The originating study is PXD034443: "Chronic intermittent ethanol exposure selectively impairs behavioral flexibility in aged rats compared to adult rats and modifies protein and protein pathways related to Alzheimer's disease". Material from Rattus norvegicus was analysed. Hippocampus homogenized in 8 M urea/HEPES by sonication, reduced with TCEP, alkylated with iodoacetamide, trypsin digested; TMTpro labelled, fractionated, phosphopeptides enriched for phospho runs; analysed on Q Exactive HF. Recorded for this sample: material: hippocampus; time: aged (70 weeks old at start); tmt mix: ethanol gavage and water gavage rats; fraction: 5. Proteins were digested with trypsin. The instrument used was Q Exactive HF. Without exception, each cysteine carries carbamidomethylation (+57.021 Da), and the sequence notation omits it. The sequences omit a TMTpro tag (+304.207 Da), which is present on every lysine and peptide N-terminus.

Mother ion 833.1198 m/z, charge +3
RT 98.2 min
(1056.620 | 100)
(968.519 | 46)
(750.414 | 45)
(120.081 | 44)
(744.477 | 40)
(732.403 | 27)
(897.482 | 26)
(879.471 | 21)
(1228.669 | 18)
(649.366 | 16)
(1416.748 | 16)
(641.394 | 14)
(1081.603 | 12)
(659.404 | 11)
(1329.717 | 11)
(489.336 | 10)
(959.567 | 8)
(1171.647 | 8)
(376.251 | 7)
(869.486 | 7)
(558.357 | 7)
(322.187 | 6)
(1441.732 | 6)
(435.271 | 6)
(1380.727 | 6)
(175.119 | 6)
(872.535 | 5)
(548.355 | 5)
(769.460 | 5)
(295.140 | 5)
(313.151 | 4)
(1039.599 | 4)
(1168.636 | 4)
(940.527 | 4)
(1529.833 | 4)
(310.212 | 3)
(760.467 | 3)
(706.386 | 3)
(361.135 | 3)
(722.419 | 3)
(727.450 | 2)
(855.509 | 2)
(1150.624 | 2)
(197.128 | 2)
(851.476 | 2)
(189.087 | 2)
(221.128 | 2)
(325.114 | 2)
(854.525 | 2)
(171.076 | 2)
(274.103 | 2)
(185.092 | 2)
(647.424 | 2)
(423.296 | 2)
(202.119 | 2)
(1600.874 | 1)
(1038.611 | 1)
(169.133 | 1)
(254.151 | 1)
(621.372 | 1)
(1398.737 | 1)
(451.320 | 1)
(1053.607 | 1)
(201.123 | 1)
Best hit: ALCTFALSTGDPSQPVLLFR (99%)
Monoisotopic mass: 2496.3371 Da | Error: +0.2 ppm | Explained intensity: 90% | Cleavages seen: 19 of 19 | Protein's organism: Rattus norvegicus | Cleavage: one end was not made by the enzyme | Order not shown by the fragments: none
Ions assigned: imm. F = 120.081; internal PV-CO = 169.133; internal ST-H2O = 171.076; y1 = 175.119; internal PS = 185.092; internal ST = 189.087; internal PV = 197.128; internal LS = 201.123; internal TGD = 274.103; internal PSQ-H2O = 295.140; internal PVL = 310.212; internal PSQ = 313.151; y2 = 322.187; internal STGD = 361.135; b1 = 376.251; internal PVLL = 423.296; y3 = 435.271; b2 = 489.336; y4 = 548.355; a3 = 621.372; y5 = 647.424; b3 = 649.366; a4 = 722.419; y6-NH3 = 727.450; b4-H2O = 732.403; y6 = 744.477; b4 = 750.414; y7-NH3 = 855.509; a5 = 869.486; y7 = 872.535; b5-H2O = 879.471; b5 = 897.482; a6 = 940.527; y8 = 959.567; b6 = 968.519; y9-H2O = 1038.611; y9-NH3 = 1039.599; a7 = 1053.607; y9 = 1056.620; b7 = 1081.603; b8-H2O = 1150.624; b8 = 1168.636; y10 = 1171.647; y11 = 1228.669; y12 = 1329.717; y13-H2O = 1398.737; y13 = 1416.748; b11 = 1441.732; y14 = 1529.833; y15 = 1600.874